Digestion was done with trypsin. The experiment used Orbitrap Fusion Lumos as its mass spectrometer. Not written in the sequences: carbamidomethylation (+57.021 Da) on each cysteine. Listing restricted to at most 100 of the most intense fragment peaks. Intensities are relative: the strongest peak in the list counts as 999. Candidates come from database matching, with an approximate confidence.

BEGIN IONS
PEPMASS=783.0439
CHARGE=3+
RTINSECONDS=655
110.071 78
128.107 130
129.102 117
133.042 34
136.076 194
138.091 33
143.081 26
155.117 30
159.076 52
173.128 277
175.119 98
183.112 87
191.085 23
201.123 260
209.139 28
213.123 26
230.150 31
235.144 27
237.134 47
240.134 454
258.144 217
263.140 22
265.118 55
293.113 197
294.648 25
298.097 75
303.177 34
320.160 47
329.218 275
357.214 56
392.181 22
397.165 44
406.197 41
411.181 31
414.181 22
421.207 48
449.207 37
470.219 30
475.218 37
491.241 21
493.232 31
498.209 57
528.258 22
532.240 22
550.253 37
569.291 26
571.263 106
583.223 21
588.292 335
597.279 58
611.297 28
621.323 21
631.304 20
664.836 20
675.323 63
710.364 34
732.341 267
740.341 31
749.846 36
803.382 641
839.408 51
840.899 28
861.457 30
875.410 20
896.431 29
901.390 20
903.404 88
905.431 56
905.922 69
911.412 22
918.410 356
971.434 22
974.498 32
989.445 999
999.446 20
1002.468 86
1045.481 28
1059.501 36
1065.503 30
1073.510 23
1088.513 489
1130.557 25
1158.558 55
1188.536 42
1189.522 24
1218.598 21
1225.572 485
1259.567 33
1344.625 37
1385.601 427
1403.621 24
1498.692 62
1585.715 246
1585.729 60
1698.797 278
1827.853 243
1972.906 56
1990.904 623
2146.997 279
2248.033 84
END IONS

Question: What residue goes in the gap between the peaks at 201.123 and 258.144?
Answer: That is a gap of 57.021, so it matches glycine (G) (residue mass 57.021).

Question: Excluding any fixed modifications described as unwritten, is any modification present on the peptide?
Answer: None to report.

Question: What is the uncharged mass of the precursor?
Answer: 2346.110 Da, which is the difference m/z − 1.00728 multiplied by 3.

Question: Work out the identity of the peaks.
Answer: y1 at 175.119, y2 at 303.177, y4 at 491.241, y5 at 588.292, y5 2+ at 294.648, y6 at 675.323, y7 at 732.341, y8 at 803.382, y9 at 918.410, y10 at 989.445, y11 at 1088.513, y12 at 1225.572, y13 at 1385.601, y14 at 1498.692, y14 2+ at 749.846, y15 at 1585.715, y16 at 1698.797, y17 at 1827.853, y18 at 1990.904, y19 2+ at 1045.481, y20 at 2146.997, y21 at 2248.033, b2 at 201.123, b3 at 258.144, b4 at 357.214, y5-NH3 at 571.263, y9-NH3 at 901.390, y10-H2O at 971.434, y16-H2O 2+ at 840.899, y17-NH3 2+ at 905.922, y18-H2O at 1972.906, b2-H2O at 183.112, b3-H2O at 240.134, b6-H2O at 631.304, a2 at 173.128, a3 at 230.150, a4 at 329.218, internal-TG at 159.076, internal-HV-CO at 209.139, internal-VY-CO at 235.144, internal-HV at 237.134, internal-VY at 263.140, internal-YE-CO at 265.118, internal-YE at 293.113, internal-CH at 298.097, internal-GVY at 320.160, internal-VYE at 392.181, internal-CHV at 397.165, internal-YEL at 406.197, internal-LCH at 411.181, internal-PGMQ at 414.181, internal-TGVY at 421.207, internal-YELS at 493.232, internal-SLCH at 498.209, Imm-H at 110.071, Imm-C(cam) at 133.042, Imm-Y at 136.076

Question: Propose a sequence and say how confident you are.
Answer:
* VTGVYELSLCHVADAGSPGMQR - almost certain, 99%

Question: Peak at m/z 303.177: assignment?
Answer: The ion observed at m/z 303.177 is y2. It represents the last 2 residues (QR), charge 1+.

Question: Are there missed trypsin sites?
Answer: No missed sites.

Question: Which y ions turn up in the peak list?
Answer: y1, y2, y4, y5, y6, y7, y8, y9, y10, y11, y12, y13, y14, y15, y16, y17, y18, y19, y20 and y21.